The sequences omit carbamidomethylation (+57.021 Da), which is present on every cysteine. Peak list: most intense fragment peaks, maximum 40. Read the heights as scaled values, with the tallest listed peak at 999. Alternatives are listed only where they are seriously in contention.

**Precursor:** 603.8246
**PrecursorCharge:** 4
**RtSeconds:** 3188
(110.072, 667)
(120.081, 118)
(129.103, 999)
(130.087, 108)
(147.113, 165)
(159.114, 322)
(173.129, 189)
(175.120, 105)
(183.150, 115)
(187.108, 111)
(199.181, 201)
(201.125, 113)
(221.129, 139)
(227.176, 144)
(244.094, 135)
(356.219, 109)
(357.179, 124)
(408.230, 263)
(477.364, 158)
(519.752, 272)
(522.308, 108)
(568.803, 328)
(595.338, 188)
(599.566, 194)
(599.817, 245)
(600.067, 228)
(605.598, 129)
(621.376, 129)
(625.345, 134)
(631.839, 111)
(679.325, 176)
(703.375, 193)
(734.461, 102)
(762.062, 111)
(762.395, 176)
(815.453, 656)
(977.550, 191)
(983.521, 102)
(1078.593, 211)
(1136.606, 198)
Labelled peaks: 129.103 is y1-H2O; 110.072 is H immonium; 815.453 is y7; 568.803 is y10^2; 408.230 is y7^2; 599.817 is precursor-NH3^4+i; 600.067 is precursor-NH3^4+2i; 1136.606 is y10; 599.566 is precursor-NH3^4; 679.325 is b6; 762.395 is y20^3+i; 147.113 is y1; 625.345 is y11^2; 357.179 is internal-NEL; 120.081 is F immonium; 762.062 is y20^3; 356.219 is internal-ELL; 130.087 is y1-NH3
Putative peptide: KGFSCVKNELLPSHPLELSEK
Estimated confidence: good, 90%
Mods: only the fixed ones
Molecular formula: C107H174N28O33S
Monoisotopic mass: 2411.2519 Da
Mass error: +7.2 ppm
Backbone bonds with an ion: 6 of 20
Source protein: Proteasome maturation protein (POMP, Q9Y244)
Species: Homo sapiens

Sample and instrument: Sample species: Homo sapiens. Sample conditions: extract: whole proteome; method: triplex SILAC (light/medium/heavy), basic reversed-phase fractionation, Q Exactive; silac mix: light DMSO, medium lenalidomide 1 uM, heavy lenalidomide 10 uM; fraction: 13. Enzymatic digestion was performed using trypsin. How were the ions fragmented? By HCD.